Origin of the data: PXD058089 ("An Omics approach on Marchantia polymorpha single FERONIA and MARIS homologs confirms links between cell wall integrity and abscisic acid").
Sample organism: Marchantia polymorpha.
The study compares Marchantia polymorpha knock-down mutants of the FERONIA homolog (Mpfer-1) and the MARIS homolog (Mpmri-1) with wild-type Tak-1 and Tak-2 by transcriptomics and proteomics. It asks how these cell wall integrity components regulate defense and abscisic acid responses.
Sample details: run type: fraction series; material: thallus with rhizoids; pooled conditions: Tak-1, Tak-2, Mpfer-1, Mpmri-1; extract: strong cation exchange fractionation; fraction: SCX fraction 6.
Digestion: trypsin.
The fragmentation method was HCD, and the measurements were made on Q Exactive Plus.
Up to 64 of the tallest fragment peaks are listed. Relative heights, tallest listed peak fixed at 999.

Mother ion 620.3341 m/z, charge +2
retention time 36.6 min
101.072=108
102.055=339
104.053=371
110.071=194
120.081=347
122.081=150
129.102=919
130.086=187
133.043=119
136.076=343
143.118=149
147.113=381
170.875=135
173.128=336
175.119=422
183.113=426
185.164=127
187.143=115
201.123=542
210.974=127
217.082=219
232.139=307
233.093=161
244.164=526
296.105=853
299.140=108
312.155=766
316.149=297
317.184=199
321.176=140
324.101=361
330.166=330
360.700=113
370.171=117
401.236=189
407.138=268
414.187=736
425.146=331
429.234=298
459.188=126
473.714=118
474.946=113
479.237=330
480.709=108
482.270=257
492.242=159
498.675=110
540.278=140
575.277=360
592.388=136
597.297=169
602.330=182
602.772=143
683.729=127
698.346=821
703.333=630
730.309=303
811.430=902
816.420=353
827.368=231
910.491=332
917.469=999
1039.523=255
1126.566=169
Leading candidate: LSEVLTDTHPK [confident, 99%]
PTMs: none | Theoretical neutral mass: 1238.6507 Da | Error: +2.4 ppm | Bonds covered: 9 of 10 | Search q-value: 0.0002 | Observed mass: 1238.654 Da | Order not fixed by the main ion series: T8-H9
Peak annotations: immonium E (102.055), immonium H (110.071), y1-H2O (129.102), y1-NH3 (130.086), y1 (147.113), a2 (173.128), b2-H2O (183.113), b2 (201.123), y2 (244.164), b3-H2O (312.155), internal SEV (316.149), b3 (330.166), a4 (401.236), b4 (429.234), y4 (482.270), y5 (597.297), y6 (698.346), y7 (811.430), y8 (910.491), y10 (1126.566)